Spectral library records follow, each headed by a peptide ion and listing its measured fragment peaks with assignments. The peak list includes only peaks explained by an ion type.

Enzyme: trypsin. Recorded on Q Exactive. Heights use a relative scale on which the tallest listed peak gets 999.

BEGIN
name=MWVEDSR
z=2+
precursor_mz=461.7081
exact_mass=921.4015
  [72.08] 164 [immonium V]
  [84.05] 52 [immonium E-H2O]
  [102.06] 69 [immonium E]
  [104.05] 850 [immonium M]
  [112.09] 18 [immonium R-NH3]
  [158.09] 46 [y(1)-NH3]
  [159.09] 247 [immonium W]
  [175.12] 159 [y(1)]
  [201.12] 63 [internal VE-CO]
  [229.12] 77 [internal VE]
  [245.12] 42 [y(2)-NH3]
  [258.16] 67 [internal WV-CO]
  [262.15] 999 [y(2)]
  [286.15] 16 [internal WV]
  [290.13] 668 [a(2)]
  [318.13] 222 [b(2)]
  [377.18] 97 [y(3)]
  [488.21] 34 [y(4)-H2O]
  [506.22] 190 [y(4)]
  [605.29] 679 [y(5)]
  [791.37] 176 [y(6)]
END
ID confidence: confident

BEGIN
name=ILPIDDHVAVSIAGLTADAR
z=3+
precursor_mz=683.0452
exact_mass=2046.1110
  [173.13] 185 [internal SI-CO]
  [175.12] 183 [y(1)]
  [183.15] 60 [internal LP-CO]
  [199.18] 724 [a(2)]
  [201.12] 111 [internal SI]
  [211.14] 38 [internal LP]
  [215.14] 41 [internal LT]
  [227.18] 286 [b(2)]
  [229.12] 33 [internal ID]
  [229.13] 34 [y(2)-NH3]
  [246.16] 999 [y(2)]
  [258.14] 35 [internal AVS]
  [343.20] 31 [internal AGLT]
  [368.12] 39 [internal DDH]
  [432.22] 163 [y(4)]
  [441.20] 43 [internal PIDD]
  [533.27] 303 [y(5)]
  [578.26] 184 [internal PIDDH]
  [646.35] 131 [y(6)]
  [677.33] 186 [internal PIDDHV]
  [703.37] 649 [y(7)]
  [774.41] 367 [y(8)]
  [887.49] 46 [y(9)]
  [974.53] 198 [b(9)]
  [1073.60] 106 [b(10)]
  [1142.62] 35 [b(11)-H2O]
  [1144.63] 177 [y(12)]
  [1160.63] 48 [b(11)]
  [1243.70] 40 [y(13)]
END
ID confidence: confident

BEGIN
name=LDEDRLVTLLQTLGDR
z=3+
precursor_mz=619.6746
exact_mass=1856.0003
  [174.09] 288 [y(3)++]
  [175.12] 999 [y(1)]
  [201.12] 296 [a(2)]
  [229.12] 237 [b(2)]
  [242.15] 178 [internal LQ]
  [347.17] 767 [y(3)]
  [460.25] 801 [y(4)]
  [561.30] 994 [y(5)]
  [671.35] 180 [y(6)-H2O]
  [672.33] 244 [y(6)-NH3]
  [689.36] 975 [y(6)]
  [802.44] 200 [y(7)]
  [841.44] 249 [b(7)]
  [924.48] 314 [b(8)-H2O]
  [942.49] 209 [b(8)]
  [943.49] 237 [b(8) 13C]
  [1055.57] 381 [b(9)]
END
ID confidence: confident

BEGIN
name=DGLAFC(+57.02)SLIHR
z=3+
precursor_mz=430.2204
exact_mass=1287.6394
  [110.07] 88 [immonium H]
  [112.09] 32 [immonium R-NH3]
  [120.08] 999 [immonium F]
  [133.04] 289 [immonium C(cam)]
  [143.12] 238 [internal GL-CO]
  [145.06] 154 [a(2)]
  [157.13] 65 [internal LA-CO]
  [158.09] 40 [y(1)-NH3]
  [171.11] 80 [internal GL]
  [173.06] 143 [b(2)]
  [175.12] 382 [y(1)]
  [185.13] 52 [internal LA]
  [191.12] 468 [internal AF-CO]
  [201.12] 39 [internal SL]
  [219.11] 130 [internal AF]
  [220.08] 16 [internal C(+57.02)S-CO]
  [248.07] 47 [internal C(+57.02)S]
  [251.15] 19 [internal IH]
  [258.14] 74 [a(3)]
  [280.11] 19 [internal FC(+57.02)-CO]
  [286.14] 120 [b(3)]
  [295.15] 55 [y(2)-NH3]
  [308.11] 80 [internal FC(+57.02)]
  [312.18] 244 [y(2)]
  [343.14] 36 [internal C(+57.02)SL-H2O]
  [361.15] 50 [internal C(+57.02)SL]
  [379.14] 21 [internal AFC(+57.02)]
  [425.26] 242 [y(3)]
  [538.35] 140 [y(4)]
  [625.38] 534 [y(5)]
  [768.38] 36 [y(6)-NH3]
  [785.41] 373 [y(6)]
  [932.48] 63 [y(7)]
  [1003.52] 19 [y(8)]
END
ID confidence: confident